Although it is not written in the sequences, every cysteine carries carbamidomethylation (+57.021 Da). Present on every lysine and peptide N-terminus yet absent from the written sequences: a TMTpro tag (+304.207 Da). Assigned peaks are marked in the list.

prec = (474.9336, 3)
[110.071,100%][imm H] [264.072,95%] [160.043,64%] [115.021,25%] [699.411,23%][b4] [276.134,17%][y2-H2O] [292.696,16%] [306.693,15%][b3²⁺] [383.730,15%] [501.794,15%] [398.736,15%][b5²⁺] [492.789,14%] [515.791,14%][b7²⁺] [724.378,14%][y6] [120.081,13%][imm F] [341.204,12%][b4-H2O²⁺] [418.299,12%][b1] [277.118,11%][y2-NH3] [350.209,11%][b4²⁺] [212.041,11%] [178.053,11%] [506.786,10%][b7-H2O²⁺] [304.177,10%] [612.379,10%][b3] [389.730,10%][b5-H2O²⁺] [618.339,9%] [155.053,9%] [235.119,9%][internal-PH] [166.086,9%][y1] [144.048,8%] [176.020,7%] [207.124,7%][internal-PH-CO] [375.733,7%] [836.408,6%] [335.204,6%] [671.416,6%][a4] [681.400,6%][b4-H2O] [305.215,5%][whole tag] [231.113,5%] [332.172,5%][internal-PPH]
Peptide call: LGHSPPHVQF
Probability correct: 0.99
Modifications: only the fixed ones; Monoisotopic mass: 1421.7740 Da; Error: +3.5 ppm; Explained intensity: 50%; Backbone bonds with an ion: 6 of 9; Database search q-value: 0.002; From protein: Plexin-B2 (Plxnb2, B2RXS4); Protein positions: 884-893; Taxon: Mus musculus; Neutral mass: 1421.779 Da; Peptide ends: one end was not made by the enzyme; Order taken from the database: G2-H3, P6-H7, V8-Q9

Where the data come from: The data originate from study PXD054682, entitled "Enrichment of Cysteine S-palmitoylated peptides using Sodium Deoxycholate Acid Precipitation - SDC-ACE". The study's record names Acyrthosiphon pisum and Mus musculus. The sample: material: tissue membrane protein fraction (pooled TMT mix of six tissues); tmt channels: kidney, heart, brain, liver, brown adipose tissue, white adipose tissue (2 replicates each), tissue mixture; extract: SDC-ACE enriched de-palmitoylated peptides; method: TMTpro labelling, high pH RP fractionation, Orbitrap Exploris 480, HCD; fraction: high pH fraction 05. Peptides were produced with trypsin as the protease. The experiment used HCD for fragmentation.